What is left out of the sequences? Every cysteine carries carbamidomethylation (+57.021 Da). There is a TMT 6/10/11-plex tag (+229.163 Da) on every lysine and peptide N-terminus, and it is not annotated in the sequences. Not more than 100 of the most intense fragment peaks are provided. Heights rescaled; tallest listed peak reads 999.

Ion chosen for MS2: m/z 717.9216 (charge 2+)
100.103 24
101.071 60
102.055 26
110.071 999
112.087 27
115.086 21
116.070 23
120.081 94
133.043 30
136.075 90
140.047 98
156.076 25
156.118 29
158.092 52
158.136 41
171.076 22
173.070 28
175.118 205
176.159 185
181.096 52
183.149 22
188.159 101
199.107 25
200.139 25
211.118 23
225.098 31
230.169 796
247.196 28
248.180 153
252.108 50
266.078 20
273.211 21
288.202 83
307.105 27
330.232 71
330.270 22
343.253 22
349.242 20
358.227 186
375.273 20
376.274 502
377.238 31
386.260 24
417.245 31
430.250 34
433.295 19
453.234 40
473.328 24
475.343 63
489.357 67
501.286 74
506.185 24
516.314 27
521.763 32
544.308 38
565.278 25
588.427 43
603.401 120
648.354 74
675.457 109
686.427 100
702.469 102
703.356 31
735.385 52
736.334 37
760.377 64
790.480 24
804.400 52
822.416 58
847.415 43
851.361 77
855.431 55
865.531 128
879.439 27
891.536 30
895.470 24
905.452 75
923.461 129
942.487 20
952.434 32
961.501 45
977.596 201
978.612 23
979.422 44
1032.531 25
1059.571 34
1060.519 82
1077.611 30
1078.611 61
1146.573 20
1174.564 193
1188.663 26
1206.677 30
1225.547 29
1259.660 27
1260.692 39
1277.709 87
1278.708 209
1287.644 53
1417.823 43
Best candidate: QWTDSLVK
Certainty: confident
Lower-ranked matches: none close
Intensity explained: 28% | Cleavages seen: 7 of 7 | Organism: Nematostella vectensis
Peak labels: 230.17 is intact tag | 376.27 is y1 | 358.23 is b1 | 675.46 is y4 | 330.23 is a1 | 760.38 is b4 | 475.34 is y2 | 101.07 is imm. Q | 588.43 is y3 | 847.42 is b5 | 544.31 is b2 | 1059.57 is b7 | 891.54 is y6 | 1077.61 is y7 | 516.31 is a2 | 790.48 is y5 | 942.49 is b6-H2O

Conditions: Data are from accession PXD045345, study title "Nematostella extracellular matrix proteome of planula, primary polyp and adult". Species sampled: Nematostella vectensis. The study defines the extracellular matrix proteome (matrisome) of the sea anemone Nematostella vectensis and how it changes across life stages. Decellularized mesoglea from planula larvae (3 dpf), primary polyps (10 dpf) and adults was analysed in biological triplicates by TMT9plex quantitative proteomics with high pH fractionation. Sample details: material: decellularized mesoglea (extracellular matrix). The sample was digested using trypsin. Recorded on Q Exactive.